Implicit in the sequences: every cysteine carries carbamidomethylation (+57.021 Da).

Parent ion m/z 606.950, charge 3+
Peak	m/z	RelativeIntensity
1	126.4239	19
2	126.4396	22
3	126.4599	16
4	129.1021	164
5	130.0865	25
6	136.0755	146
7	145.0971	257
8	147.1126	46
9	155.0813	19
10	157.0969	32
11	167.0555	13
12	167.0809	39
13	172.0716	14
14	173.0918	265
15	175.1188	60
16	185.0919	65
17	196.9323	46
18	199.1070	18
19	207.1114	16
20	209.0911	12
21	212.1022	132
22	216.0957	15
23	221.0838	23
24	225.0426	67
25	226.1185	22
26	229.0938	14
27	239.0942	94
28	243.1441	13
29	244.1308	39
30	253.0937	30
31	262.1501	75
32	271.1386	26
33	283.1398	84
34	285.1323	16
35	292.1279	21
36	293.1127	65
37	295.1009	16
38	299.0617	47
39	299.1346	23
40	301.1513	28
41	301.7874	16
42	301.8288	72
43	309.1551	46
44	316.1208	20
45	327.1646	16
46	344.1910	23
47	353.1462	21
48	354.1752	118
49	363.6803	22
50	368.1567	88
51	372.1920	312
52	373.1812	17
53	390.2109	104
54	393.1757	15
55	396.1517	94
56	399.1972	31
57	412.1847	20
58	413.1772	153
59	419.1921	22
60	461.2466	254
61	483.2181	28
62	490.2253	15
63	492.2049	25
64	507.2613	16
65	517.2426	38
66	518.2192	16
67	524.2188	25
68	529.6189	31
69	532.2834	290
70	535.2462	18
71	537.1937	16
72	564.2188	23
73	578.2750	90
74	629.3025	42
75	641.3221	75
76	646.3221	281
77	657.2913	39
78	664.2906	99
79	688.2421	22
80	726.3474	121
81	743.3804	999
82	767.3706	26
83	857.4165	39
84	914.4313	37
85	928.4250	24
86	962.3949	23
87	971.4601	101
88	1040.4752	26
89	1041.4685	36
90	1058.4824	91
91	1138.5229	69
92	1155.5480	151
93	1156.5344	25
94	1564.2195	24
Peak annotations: [(136.0755, "Y immonium"), (145.0971, "a2"), (155.0813, "b2-H2O"), (157.0969, "int(PS-CO)"), (167.0809, "int(PS-H2O)"), (172.0716, "int(GN)"), (173.0918, "b2"), (175.1188, "y1"), (185.0919, "int(PS)"), (212.1022, "int(NP)"), (216.0957, "int(QS)"), (226.1185, "b3-H2O"), (229.0938, "int(GGN)"), (244.1308, "b3"), (262.1501, "y2"), (271.1386, "int(AAQ)"), (283.1398, "b4-H2O"), (292.1279, "int(GAY)"), (293.1127, "int(YE)"), (299.1346, "int(PSGG)"), (301.1513, "b4"), (344.1910, "a5"), (354.1752, "b5-H2O"), (363.6803, "y7-NH3++"), (372.1920, "b5"), (373.1812, "y3-NH3"), (390.2109, "y3"), (413.1772, "int(PSGGN)"), (461.2466, "y4"), (517.2426, "b6-H2O"), (532.2834, "y5"), (535.2462, "b6"), (578.2750, "y12++"), (629.3025, "y6-NH3"), (646.3221, "y6"), (664.2906, "b7"), (726.3474, "y7-NH3"), (743.3804, "y7"), (857.4165, "y8"), (914.4313, "y9"), (971.4601, "y10"), (1040.4752, "y11-H2O"), (1041.4685, "y11-NH3"), (1058.4824, "y11"), (1138.5229, "y12-NH3"), (1155.5480, "y12")]
Candidate peptides:
#1 TAAGAYEPSGGNPNAAQSR (99%)
Molecular formula: C74H115N25O29
Monoisotopic mass: 1817.8293 Da
Explained intensity: 75%
Cleavages seen: 17 of 18
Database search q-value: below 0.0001
Protein's organism: Sordaria macrospora

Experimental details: Organism of origin: Sordaria macrospora. Conditions of this sample: strain: R19027 (wild type); genotype: wild type; genome: PRJNA391581; material: mycelium; time: 7 days; medium: BMM liquid medium; method: trypsin digestion, pH 8. The protein sample was treated with trypsin for digestion.